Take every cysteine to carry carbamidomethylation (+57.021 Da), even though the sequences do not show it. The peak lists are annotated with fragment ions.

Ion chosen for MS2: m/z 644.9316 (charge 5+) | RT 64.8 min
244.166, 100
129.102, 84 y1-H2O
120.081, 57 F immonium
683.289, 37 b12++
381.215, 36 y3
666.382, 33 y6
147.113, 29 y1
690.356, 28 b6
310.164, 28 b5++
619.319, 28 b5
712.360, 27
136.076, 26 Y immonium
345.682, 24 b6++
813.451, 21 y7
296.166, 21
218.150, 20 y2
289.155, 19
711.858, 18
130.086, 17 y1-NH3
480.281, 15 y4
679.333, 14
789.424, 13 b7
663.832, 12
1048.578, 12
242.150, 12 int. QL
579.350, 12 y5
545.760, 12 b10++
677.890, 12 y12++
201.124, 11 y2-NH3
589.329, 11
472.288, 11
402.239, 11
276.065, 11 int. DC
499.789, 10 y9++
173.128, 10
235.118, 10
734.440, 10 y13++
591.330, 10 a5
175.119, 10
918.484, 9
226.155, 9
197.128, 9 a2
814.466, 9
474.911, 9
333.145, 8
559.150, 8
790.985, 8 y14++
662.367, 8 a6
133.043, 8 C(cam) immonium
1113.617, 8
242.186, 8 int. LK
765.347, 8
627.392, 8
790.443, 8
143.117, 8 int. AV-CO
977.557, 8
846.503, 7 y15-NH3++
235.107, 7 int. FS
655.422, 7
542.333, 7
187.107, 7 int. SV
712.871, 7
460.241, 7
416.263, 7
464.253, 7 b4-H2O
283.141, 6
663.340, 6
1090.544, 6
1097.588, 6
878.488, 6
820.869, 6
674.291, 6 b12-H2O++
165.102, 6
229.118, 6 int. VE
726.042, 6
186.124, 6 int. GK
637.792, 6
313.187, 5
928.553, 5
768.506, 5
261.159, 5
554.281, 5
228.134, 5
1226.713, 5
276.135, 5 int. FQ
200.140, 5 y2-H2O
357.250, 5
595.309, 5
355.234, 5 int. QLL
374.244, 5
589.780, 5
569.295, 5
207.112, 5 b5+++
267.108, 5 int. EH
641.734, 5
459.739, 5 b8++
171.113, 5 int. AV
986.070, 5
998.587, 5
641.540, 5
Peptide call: [Gln->pyro-Glu]-QLKEHAVEGDCDFQLLKLDGKFSVVYAK
Est. probability: 0.99
Molecular formula: C146H226N36O44S; Share of listed intensity explained: 57%; Neutral mass: 3219.622 Da; Order not shown by the fragments: Q1-H5, G9-D10, C11-D12, F13-Q14, K17-D19, G20-K21

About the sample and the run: The biological source of the sample is Homo sapiens. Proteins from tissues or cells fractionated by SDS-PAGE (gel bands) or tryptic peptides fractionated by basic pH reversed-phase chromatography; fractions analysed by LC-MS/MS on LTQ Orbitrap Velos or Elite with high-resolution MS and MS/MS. Recorded for this sample: clinical group: histologically normal; time: fetal; material: gut; extract: basic reversed-phase peptide fractionation; method: basic reversed-phase fractionation, LTQ Orbitrap Elite; fraction: 01. Digestion enzyme: trypsin. These are HCD spectra.